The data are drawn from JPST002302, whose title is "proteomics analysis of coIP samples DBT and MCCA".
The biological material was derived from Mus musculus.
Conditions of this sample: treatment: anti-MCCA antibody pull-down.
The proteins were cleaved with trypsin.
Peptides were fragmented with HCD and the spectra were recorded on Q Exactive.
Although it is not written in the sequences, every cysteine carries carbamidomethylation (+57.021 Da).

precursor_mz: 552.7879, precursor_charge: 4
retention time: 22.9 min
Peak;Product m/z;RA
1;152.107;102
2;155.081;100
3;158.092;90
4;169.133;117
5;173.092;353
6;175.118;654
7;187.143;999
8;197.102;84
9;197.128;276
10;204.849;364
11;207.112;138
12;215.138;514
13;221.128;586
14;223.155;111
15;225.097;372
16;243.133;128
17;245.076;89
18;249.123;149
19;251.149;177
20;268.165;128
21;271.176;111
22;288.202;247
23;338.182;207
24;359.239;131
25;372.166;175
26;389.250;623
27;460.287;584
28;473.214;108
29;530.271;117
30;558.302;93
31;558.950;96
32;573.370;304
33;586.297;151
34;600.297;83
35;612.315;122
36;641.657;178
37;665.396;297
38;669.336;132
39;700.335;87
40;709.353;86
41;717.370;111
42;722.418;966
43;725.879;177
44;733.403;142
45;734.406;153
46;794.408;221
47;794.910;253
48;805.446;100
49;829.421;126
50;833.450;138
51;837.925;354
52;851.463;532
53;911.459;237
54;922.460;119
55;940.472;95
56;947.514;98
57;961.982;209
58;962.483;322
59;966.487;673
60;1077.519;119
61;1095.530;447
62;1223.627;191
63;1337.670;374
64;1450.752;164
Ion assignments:
m/z 175.12: y1 +R
m/z 288.20: y2 +I
m/z 389.25: y3 +T
m/z 665.40: y5 +LY
m/z 722.42: y6 +G
m/z 851.46: y7 +E
m/z 966.49: y8 +D
m/z 1095.53: y9 +E
m/z 1223.63: y10 +K
m/z 612.32: y10(2+)
m/z 1337.67: y11 +N
m/z 669.34: y11(2+)
m/z 1450.75: y12 +L
m/z 725.88: y12(2+)
m/z 794.41: y13(2+) +H
m/z 837.93: y14(2+) +S
m/z 558.95: y14(3+)
m/z 911.46: y15(2+) +F
m/z 961.98: y16(2+) +T
m/z 641.66: y16(3+)
m/z 173.09: b2 +AT
m/z 158.09: y1-NH3
m/z 271.18: y2-NH3
m/z 833.45: y7-H2O
m/z 1077.52: y9-H2O
m/z 717.37: y12-NH3(2+)
m/z 155.08: b2-H2O
m/z 268.17: b3-H2O
m/z 187.14: internal-TL-CO
m/z 197.10: internal-SH-CO
m/z 197.13: internal-TL-H2O
m/z 215.14: internal-TL
m/z 221.13: internal-TF-CO
m/z 223.16: internal-HL-CO
m/z 225.10: internal-SH
m/z 245.08: internal-ED
m/z 249.12: internal-TF
m/z 251.15: internal-HL
m/z 338.18: internal-SHL
m/z 372.17: internal-FSH
m/z 473.21: internal-TFSH
m/z 794.91: y13(2+)+i
m/z 962.48: y16(2+)+i
Candidate peptides:
  ATLTFSHLNKEDEGLYTIR | very strong
Modified residues: none; Theoretical neutral mass: 2207.1222 Da; Error: +0.1 ppm; Matched intensity: 79%; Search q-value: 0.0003; From protein: Myomesin-1 (Myom1, Q62234); Protein's organism: Mus musculus; Neutral mass: 2207.122 Da; Stretches of unproven order: A1-T2, L15-Y16